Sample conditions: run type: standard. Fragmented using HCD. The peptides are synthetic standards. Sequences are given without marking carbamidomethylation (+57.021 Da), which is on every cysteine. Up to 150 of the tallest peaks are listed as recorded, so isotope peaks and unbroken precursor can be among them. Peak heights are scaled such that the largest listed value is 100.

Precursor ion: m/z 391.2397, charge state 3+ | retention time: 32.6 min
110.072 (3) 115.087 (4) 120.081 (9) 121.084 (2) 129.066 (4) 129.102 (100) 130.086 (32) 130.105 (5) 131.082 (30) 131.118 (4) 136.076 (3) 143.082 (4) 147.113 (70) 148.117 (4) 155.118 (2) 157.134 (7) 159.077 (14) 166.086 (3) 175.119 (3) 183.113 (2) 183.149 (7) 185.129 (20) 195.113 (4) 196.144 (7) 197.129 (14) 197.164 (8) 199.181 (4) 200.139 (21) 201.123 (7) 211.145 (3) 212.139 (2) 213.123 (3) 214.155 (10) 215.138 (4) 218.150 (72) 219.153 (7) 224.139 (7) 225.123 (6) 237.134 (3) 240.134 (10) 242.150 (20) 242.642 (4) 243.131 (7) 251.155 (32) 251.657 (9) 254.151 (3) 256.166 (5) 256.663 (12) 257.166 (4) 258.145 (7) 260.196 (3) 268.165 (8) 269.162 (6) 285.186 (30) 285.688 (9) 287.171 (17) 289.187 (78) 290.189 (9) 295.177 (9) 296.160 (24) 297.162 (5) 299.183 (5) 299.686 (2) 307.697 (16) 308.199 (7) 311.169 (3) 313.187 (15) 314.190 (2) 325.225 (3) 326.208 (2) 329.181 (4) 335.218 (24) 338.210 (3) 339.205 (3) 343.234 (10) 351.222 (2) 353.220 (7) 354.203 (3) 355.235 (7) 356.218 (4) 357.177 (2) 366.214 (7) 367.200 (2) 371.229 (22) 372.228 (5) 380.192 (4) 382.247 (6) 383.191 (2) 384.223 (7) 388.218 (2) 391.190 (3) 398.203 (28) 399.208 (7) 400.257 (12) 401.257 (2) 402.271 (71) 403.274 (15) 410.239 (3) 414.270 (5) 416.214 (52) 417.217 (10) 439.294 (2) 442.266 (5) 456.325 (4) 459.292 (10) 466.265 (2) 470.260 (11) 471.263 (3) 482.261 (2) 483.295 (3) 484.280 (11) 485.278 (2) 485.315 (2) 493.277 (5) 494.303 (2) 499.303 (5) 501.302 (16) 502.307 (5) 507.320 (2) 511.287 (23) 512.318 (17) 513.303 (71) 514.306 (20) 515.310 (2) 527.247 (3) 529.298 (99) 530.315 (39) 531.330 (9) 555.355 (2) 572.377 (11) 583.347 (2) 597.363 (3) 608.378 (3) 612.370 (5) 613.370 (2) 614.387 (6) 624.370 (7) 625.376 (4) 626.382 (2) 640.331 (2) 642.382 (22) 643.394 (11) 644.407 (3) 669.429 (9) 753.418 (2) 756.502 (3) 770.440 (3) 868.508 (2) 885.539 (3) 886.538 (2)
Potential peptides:
  SAKELLQLAAK, 0.99
Modifications: none | Molecular formula: C52H94N14O16 | Cleavages seen: 9 of 10
Peak annotations:
147.11  y1+
218.15  y2+
289.19  y3+
402.27  y4+
756.50  y7+
885.54  y8+
507.32  y9++
159.08  b2+
287.17  b3+
416.21  b4+
529.30  b5+
642.38  b6+
770.44  b7+
442.27  b8++
513.30  b10++
129.10  y1-H2O+
130.09  y1-NH3+
200.14  y2-H2O+
201.12  y2-NH3+
868.51  y8-NH3+
269.16  b3-H2O+
398.20  b4-H2O+
511.29  b5-H2O+
624.37  b6-H2O+
753.42  b7-NH3+
131.08  a2+
388.22  a4+
501.30  a5+
614.39  a6+
115.09  int. AA-CO
143.08  int. AA
157.13  int. LA-CO
185.13  int. LA
214.16  int. LQ-CO
240.13  int. KE-H2O
242.15  int. LQ
256.17  int. LAA
258.15  int. KE
311.17  int. AKE-H2O
313.19  int. QLA
329.18  int. AKE
338.21  int. ELL-H2O
353.22  int. KEL-H2O
355.24  int. LLQ
356.22  int. ELL
371.23  int. KEL
384.22  int. QLAA
484.28  int. ELLQ
130.11  y1-H2O+ isotope
148.12  y1+ isotope
219.15  y2+ isotope
290.19  y3+ isotope
314.19  int. QLA isotope
399.21  b4-H2O+ isotope
403.27  y4+ isotope
417.22  b4+ isotope
502.31  a5+ isotope
625.38  b6-H2O+ isotope
626.38  b6-H2O+ 2nd isotope
886.54  y8+ isotope